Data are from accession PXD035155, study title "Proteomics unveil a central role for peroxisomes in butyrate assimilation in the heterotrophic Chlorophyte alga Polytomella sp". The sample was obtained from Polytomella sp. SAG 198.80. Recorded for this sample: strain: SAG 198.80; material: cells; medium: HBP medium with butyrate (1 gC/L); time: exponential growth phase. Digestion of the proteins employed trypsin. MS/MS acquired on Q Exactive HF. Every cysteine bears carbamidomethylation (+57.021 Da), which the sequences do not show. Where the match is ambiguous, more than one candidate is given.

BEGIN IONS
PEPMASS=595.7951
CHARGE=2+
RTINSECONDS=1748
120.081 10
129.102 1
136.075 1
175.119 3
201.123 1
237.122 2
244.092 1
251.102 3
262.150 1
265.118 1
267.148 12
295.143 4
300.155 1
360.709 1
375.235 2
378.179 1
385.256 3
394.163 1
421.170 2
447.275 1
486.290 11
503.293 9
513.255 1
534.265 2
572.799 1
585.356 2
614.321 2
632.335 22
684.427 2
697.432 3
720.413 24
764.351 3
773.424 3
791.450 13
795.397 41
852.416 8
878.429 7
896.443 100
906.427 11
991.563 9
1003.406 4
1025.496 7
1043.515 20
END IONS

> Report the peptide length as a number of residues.
It contains 9 residues.

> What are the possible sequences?
FFTYEQLSR - secure, 99%

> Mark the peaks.
y7	896.443
y6	795.397
y5	632.335
y8	1043.515
a2	267.148
immonium F	120.081
y4	503.293
y7-18	878.429
y8-18	1025.496
b2	295.143
y1	175.119
y5-18	614.321
TY-28 internal	237.122
YEQ internal	421.170
y3	375.235
b3-18	378.179
immonium Y	136.075
y8-18^2	513.255
y2	262.150
LS internal	201.123
TYE internal	394.163
TY internal	265.118

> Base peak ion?
What appears at m/z 896.443 is y7, namely the last 7 residues (TYEQLSR), charge 1+.

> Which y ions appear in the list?
y1, y2, y3, y4, y5, y6, y7 and y8.

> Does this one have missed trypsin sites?
Zero.